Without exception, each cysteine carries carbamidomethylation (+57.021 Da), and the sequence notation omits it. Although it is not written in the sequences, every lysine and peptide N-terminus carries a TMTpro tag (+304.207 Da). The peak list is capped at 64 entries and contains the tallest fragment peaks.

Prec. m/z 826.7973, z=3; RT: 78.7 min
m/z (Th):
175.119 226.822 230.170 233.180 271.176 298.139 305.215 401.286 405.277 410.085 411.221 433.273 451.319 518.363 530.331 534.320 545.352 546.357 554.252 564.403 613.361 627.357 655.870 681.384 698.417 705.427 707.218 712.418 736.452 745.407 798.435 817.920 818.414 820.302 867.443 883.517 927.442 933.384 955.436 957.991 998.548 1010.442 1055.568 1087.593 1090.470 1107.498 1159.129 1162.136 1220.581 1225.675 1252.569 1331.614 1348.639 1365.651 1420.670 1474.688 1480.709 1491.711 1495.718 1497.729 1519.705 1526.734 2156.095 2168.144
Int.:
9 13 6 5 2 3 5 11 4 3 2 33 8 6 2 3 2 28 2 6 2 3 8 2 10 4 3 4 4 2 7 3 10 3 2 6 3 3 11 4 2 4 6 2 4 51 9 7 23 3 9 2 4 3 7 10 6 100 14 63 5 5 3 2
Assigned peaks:
451.32 y1
564.40 y2
736.45 y4
883.52 y5
998.55 y6
1055.57 y7
1225.68 y9
534.32 b4^2+
627.36 b5^2+
655.87 b6^2+
712.42 b7^2+
798.44 b9^2+
957.99 b12^2+
305.22 intact tag
ID: SEKNWGIGDFGDLK (prob. 90%)
Modified residues: only the fixed ones
Molecular formula: C94[13C]21H179N21[15N]6O32
Theoretical neutral mass: 2477.3736 Da
Precursor error: -1.4 ppm
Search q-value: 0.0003
Observed mass: 2477.370 Da
Residues whose order the peaks leave open: S1-N4, G11-D12

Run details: Digestion of the proteins employed trypsin. Data acquired on Orbitrap Fusion Lumos.